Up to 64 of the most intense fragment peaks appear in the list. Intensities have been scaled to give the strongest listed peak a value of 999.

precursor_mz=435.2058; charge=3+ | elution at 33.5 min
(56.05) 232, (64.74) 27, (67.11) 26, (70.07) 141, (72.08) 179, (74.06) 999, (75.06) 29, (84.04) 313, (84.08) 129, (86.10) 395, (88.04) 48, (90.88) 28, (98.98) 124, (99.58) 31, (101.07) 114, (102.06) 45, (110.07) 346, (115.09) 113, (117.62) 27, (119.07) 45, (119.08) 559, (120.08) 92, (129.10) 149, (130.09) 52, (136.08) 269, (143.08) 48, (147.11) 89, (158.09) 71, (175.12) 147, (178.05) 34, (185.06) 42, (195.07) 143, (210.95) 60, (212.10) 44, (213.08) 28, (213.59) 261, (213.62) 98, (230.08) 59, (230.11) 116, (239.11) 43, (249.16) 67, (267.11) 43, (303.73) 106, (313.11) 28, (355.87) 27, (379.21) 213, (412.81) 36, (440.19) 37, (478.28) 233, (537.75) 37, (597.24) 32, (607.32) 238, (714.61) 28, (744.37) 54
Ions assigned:
y1 175.12
y3 379.21
y4 478.28
y5 607.32
y6 744.37
y10²⁺ 537.75
b2 230.11
y1-NH3 158.09
b2-H2O 212.10
b2-NH3 213.08
a1 74.06
int. DGG 230.08
int. TH 239.11
int. HE 267.11
V immonium 72.08
E-H2O immonium 84.04
D immonium 88.04
Q immonium 101.07
E immonium 102.06
H immonium 110.07
F immonium 120.08
Top candidate: TQDGGTHEVGFR - 99%
PTMs: none
Elemental formula: C54H82N18O20
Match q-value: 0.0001
Protein's organism: Fructobacillus tropaeoli
Order not fixed by the main ion series: T1-Q2, D3-T6, G10-F11

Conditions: The sample under study is from Fructobacillus tropaeoli. Sample details: strain: CRL 2034; material: cell-free extract; medium: MRSf; time: 24 h growth; extract: size-exclusion chromatography selenium peak fraction, trypsin digest. The peptides result from digestion with trypsin. Acquired on Q Exactive HF with HCD.